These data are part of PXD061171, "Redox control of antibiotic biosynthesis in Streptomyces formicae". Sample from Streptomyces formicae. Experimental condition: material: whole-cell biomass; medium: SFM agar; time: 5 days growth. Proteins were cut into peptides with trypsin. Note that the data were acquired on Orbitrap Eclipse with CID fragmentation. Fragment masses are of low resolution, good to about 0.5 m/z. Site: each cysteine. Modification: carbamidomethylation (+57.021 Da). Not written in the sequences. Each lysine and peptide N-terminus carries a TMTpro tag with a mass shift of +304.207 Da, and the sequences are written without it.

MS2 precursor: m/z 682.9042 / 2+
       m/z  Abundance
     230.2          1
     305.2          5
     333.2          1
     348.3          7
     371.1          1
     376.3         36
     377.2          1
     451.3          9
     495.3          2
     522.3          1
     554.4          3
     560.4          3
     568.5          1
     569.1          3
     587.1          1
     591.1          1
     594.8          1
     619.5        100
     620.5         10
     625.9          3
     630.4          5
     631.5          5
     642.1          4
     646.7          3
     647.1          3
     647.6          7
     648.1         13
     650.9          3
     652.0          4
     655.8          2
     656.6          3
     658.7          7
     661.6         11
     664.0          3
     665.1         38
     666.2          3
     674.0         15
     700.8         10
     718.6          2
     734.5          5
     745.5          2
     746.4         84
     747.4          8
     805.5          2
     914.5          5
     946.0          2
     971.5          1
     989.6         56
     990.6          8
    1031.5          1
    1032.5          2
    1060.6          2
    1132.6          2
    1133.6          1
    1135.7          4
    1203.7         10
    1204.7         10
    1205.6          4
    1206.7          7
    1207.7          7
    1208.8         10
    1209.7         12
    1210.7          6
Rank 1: APSADPAK
Confidence: confident, 99%
Chemical formula: C48[13C]14H103N11[15N]4O18
Precursor error: -1.3 ppm
Intensity explained: 60%
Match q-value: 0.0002
Observed mass: 1363.794 Da
Order not shown by the fragments: P2-S3
Assigned peaks: y1 at 451.3; y2 at 522.3; y3 at 619.5; y4 at 734.5; y7 at 989.6; b1 at 376.3; b3 at 560.4; b5 at 746.4; b7 at 914.5; a1 at 348.3; prec-H2O++ at 674.0; b1 iso1 at 377.2; y3 iso1 at 620.5; b5 iso1 at 747.4; y7 iso1 at 990.6